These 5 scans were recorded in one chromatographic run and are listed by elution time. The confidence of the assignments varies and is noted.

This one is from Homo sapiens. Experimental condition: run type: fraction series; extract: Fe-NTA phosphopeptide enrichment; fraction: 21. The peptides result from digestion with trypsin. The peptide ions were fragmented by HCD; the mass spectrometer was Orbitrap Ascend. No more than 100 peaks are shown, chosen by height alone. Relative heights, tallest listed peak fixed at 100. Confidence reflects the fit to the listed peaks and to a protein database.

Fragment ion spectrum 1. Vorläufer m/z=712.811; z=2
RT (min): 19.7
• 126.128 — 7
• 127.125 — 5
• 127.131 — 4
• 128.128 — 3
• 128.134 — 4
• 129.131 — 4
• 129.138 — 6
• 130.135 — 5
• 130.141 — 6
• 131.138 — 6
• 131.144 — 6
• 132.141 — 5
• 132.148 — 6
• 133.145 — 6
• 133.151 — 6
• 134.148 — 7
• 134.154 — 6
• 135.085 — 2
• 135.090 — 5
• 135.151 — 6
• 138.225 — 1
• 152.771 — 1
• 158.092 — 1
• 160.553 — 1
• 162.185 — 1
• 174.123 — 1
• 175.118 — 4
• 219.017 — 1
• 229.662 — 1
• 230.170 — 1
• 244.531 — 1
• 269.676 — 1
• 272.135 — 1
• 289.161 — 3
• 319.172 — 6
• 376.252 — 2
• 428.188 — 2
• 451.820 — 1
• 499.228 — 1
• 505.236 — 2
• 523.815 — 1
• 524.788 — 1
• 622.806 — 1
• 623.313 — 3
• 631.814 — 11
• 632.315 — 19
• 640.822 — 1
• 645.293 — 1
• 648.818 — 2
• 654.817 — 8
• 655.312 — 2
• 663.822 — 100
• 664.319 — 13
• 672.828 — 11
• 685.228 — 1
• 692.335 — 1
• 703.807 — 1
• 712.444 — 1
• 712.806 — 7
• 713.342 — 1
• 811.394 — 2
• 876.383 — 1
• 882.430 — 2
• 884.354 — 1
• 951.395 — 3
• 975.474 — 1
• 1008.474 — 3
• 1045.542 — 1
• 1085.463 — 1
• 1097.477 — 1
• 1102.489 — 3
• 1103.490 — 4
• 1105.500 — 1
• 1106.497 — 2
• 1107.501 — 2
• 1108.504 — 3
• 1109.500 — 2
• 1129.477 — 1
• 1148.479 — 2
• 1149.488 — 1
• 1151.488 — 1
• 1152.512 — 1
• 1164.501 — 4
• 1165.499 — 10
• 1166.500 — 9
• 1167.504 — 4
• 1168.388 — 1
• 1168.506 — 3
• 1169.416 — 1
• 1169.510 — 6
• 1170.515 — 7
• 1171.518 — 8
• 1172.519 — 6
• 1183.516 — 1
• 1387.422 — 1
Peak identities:
175.118	y1
319.172	y3
376.252	b1
623.313	b3
811.394	b5
882.430	b6
158.092	y1-17
951.395	y10-98
692.335	b4-18
1008.474	b8-98
663.822	p-98(2+)
703.807	p-18(2+)
126.128	reporter ion
127.125	reporter ion
127.131	reporter ion
128.128	reporter ion
128.134	reporter ion
129.131	reporter ion
129.138	reporter ion
130.135	reporter ion
130.141	reporter ion
131.138	reporter ion
131.144	reporter ion
132.141	reporter ion
132.148	reporter ion
133.145	reporter ion
133.151	reporter ion
134.148	reporter ion
134.154	reporter ion
135.151	reporter ion
664.319	p-98(2+) isotope
Top candidate: [TMTpro]-ASC[Carbamidomethyl]STAGS[Phospho]GSR
Confidence: confident, 98%
Runners-up: -

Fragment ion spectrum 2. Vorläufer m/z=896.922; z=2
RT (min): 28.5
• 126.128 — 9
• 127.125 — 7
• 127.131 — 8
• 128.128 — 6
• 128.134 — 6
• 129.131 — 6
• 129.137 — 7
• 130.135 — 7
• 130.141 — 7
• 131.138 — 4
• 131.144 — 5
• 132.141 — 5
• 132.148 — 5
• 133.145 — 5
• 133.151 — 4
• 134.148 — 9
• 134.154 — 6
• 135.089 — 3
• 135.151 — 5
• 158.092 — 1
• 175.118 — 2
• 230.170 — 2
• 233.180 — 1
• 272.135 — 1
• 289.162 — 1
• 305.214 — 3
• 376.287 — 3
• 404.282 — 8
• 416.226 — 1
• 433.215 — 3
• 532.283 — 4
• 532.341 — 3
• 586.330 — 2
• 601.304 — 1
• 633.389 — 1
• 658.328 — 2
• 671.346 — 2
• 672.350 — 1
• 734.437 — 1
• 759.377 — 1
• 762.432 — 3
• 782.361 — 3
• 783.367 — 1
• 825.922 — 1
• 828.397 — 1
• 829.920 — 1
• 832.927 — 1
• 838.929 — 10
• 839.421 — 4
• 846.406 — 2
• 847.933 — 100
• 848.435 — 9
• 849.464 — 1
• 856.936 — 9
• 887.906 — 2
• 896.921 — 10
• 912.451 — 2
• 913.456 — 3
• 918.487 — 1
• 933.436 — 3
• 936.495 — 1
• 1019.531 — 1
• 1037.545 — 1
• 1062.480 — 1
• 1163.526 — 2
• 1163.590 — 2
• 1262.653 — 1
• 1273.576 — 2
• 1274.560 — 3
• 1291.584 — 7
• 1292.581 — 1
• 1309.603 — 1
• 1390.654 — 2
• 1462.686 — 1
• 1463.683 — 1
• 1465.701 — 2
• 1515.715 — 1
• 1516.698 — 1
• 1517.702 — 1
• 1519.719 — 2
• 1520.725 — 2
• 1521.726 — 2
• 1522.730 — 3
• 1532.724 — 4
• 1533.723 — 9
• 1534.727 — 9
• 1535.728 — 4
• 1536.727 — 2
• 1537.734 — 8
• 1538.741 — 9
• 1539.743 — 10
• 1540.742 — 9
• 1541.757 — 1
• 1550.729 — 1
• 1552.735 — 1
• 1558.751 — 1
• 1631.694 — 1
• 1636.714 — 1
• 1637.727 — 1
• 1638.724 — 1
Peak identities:
175.118	y1
289.162	y2
433.215	y4
532.283	y5
404.282	b1
532.341	b2
633.389	b3
762.432	b4
849.464	b5
936.495	b6
1037.545	b7
158.092	y1-17
272.135	y2-17
601.304	y6-98
658.328	y7-98
759.377	y8-98
846.406	y9-98
933.436	y10-98
1062.480	y11-98
1163.526	y12-98
1291.584	y13-98
918.487	b6-18
1019.531	b7-18
1163.590	b9-98
1262.653	b10-98
376.287	a1
734.437	a4
847.933	p-98(2+)
896.921	p(2+)
305.214	tag ion
126.128	reporter ion
127.125	reporter ion
127.131	reporter ion
128.128	reporter ion
128.134	reporter ion
129.131	reporter ion
129.137	reporter ion
130.135	reporter ion
130.141	reporter ion
131.138	reporter ion
131.144	reporter ion
132.141	reporter ion
132.148	reporter ion
133.145	reporter ion
133.151	reporter ion
134.148	reporter ion
134.154	reporter ion
135.151	reporter ion
848.435	p-98(2+) isotope
1292.581	y13-98 isotope
Top candidate: [TMTpro]-VQTESSTGS[Phospho]VGSNR
Confidence: confident, 98%
Runners-up: -

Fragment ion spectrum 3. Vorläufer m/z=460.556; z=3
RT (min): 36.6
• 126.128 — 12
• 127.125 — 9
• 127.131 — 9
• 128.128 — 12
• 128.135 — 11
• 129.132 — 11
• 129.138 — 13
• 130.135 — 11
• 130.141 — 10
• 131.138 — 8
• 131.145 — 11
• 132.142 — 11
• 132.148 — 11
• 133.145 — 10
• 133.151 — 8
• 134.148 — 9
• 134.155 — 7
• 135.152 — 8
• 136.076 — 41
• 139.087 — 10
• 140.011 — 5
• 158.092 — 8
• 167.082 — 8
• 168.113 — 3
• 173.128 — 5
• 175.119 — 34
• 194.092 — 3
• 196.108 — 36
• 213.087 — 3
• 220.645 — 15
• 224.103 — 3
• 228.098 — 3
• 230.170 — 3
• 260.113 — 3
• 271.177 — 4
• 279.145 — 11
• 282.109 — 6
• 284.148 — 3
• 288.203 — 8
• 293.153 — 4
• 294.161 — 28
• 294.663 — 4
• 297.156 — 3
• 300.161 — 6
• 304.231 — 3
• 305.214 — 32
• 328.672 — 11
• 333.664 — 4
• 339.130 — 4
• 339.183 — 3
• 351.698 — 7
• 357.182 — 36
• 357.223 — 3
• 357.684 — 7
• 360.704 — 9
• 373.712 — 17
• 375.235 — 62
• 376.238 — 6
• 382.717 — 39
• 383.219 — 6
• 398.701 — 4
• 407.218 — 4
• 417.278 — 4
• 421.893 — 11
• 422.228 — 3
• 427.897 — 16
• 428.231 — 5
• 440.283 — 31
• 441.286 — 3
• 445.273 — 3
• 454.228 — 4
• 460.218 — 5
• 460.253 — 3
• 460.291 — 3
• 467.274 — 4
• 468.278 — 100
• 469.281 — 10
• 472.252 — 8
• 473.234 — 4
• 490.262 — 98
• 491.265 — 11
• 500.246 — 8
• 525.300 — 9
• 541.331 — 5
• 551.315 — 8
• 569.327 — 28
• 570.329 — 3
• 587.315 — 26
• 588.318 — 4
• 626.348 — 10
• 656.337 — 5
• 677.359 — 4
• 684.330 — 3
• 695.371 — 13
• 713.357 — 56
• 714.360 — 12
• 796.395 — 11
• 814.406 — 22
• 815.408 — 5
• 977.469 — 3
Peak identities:
175.119	y1
288.203	y2
375.235	y3
490.262	y4
587.315	y5
294.161	y5(2+)
468.278	b1
569.327	b2
626.348	b3
158.092	y1-17
271.177	y2-17
357.223	y3-18
472.252	y4-18
473.234	y4-17
656.337	y6-98
328.672	y6-98(2+)
713.357	y7-98
357.182	y7-98(2+)
814.406	y8-98
551.315	b2-18
695.371	b4-98
440.283	a1
541.331	a2
427.897	p-98(3+)
213.087	PD internal
136.076	imm(Y)
305.214	tag ion
126.128	reporter ion
127.125	reporter ion
127.131	reporter ion
128.128	reporter ion
128.135	reporter ion
129.132	reporter ion
129.138	reporter ion
130.135	reporter ion
130.141	reporter ion
131.138	reporter ion
131.145	reporter ion
132.142	reporter ion
132.148	reporter ion
133.145	reporter ion
133.151	reporter ion
134.148	reporter ion
134.155	reporter ion
135.152	reporter ion
294.663	y5(2+) isotope
357.684	y7-98(2+) isotope
376.238	y3 isotope
428.231	p-98(3+) isotope
441.286	a1 isotope
469.281	b1 isotope
491.265	y4 isotope
570.329	b2 isotope
588.318	y5 isotope
714.360	y7-98 isotope
815.408	y8-98 isotope
Top candidate: [TMTpro]-YTGS[Phospho]PDSLR
Confidence: confident, 99%
Runners-up: -

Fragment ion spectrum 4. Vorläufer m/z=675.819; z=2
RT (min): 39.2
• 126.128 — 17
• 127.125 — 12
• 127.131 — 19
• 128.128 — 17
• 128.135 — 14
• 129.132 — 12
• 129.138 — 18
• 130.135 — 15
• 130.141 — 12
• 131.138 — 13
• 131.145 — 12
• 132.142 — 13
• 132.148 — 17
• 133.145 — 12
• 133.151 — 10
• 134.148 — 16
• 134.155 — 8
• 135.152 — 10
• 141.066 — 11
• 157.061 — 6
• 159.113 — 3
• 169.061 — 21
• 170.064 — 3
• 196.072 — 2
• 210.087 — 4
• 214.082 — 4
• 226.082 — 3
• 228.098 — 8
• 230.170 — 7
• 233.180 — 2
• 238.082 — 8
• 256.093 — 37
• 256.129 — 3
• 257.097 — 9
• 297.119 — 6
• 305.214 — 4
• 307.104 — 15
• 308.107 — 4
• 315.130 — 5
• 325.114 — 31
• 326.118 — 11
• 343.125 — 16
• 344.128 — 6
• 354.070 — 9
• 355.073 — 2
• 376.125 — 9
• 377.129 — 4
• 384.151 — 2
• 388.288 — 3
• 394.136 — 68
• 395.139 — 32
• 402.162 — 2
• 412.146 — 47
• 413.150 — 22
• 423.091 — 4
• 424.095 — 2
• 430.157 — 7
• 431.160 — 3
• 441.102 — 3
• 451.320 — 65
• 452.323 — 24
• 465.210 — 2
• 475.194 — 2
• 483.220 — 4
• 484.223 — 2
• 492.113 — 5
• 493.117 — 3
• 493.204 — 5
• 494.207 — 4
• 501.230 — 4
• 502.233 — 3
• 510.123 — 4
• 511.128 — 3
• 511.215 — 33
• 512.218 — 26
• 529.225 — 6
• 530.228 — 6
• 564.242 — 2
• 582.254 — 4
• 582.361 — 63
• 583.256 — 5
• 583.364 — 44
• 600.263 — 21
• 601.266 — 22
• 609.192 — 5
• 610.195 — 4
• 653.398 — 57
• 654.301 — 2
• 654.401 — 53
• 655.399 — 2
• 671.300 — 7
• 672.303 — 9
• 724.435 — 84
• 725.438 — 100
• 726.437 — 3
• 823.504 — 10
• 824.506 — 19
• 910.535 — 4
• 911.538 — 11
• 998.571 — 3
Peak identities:
451.320	y1
582.361	y2
653.398	y3
724.435	y4
823.504	y5
910.535	y6
354.070	b3
441.102	b4
169.061	b2-18
256.093	b3-98
343.125	b4-98
423.091	b4-18
430.157	b5-98
510.123	b5-18
529.225	b6-98
609.192	b6-18
600.263	b7-98
671.300	b8-98
305.214	tag ion
126.128	reporter ion
127.125	reporter ion
127.131	reporter ion
128.128	reporter ion
128.135	reporter ion
129.132	reporter ion
129.138	reporter ion
130.135	reporter ion
130.141	reporter ion
131.138	reporter ion
131.145	reporter ion
132.142	reporter ion
132.148	reporter ion
133.145	reporter ion
133.151	reporter ion
134.148	reporter ion
134.155	reporter ion
135.152	reporter ion
170.064	b2-18 isotope
257.097	b3-98 isotope
344.128	b4-98 isotope
355.073	b3 isotope
424.095	b4-18 isotope
431.160	b5-98 isotope
452.323	y1 isotope
511.128	b5-18 isotope
583.364	y2 isotope
610.195	b6-18 isotope
Top candidate: [Acetyl]-SGS[Phospho]SSVAAMK[TMTpro]
Confidence: tentative, 60%
Runners-up: [Acetyl]-S[Phospho]GSSSVAAMK[TMTpro] (doubtful, 35%)
The peaks do not settle the modification site.

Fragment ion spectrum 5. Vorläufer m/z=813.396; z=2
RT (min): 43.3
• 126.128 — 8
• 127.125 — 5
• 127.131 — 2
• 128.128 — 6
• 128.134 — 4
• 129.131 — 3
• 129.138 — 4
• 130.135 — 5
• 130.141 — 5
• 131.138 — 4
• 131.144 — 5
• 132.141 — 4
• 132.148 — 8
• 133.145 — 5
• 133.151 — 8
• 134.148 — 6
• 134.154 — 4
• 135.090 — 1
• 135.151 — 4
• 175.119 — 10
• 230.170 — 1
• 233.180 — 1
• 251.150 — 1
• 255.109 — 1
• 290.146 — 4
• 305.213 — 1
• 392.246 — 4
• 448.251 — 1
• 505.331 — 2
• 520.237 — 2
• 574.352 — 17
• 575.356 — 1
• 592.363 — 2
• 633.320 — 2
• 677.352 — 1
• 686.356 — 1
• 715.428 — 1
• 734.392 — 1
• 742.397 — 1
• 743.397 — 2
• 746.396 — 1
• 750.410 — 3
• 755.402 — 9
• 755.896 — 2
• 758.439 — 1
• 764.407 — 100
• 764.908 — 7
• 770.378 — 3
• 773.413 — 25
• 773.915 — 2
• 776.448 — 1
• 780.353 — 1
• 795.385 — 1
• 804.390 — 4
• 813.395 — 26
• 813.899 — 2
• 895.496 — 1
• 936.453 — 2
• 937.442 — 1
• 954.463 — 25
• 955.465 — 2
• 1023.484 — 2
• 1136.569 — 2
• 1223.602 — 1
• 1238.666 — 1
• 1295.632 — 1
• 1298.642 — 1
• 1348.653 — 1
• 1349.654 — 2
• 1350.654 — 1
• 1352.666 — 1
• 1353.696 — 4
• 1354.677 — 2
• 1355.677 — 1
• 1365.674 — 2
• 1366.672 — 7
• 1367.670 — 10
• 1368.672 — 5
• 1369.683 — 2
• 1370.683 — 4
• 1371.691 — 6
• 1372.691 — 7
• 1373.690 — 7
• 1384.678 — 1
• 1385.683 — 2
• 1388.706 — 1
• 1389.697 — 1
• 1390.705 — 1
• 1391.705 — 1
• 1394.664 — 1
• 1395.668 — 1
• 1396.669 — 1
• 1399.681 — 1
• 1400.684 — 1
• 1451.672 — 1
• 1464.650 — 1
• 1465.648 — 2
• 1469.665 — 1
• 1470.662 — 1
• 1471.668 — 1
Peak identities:
175.119	y1
290.146	y2
520.237	y4
633.320	y5
770.378	y6
954.463	y8
392.246	b1
505.331	b2
1451.672	b10
936.453	y8-18
937.442	y8-17
1023.484	y9-98
1136.569	y10-98
574.352	b3-98
758.439	b5-98
895.496	b6-98
448.251	b6-98(2+)
1238.666	b9-98
1353.696	b10-98
677.352	b10-98(2+)
764.407	p-98(2+)
804.390	p-18(2+)
813.395	p(2+)
251.150	HL internal
305.213	tag ion
126.128	reporter ion
127.125	reporter ion
127.131	reporter ion
128.128	reporter ion
128.134	reporter ion
129.131	reporter ion
129.138	reporter ion
130.135	reporter ion
130.141	reporter ion
131.138	reporter ion
131.144	reporter ion
132.141	reporter ion
132.148	reporter ion
133.145	reporter ion
133.151	reporter ion
134.148	reporter ion
134.154	reporter ion
135.151	reporter ion
575.356	b3-98 isotope
764.908	p-98(2+) isotope
813.899	p(2+) isotope
955.465	y8 isotope
Top candidate: [TMTpro]-SLS[Phospho]PSHLTEDR
Confidence: fairly confident, 95%
Runners-up: -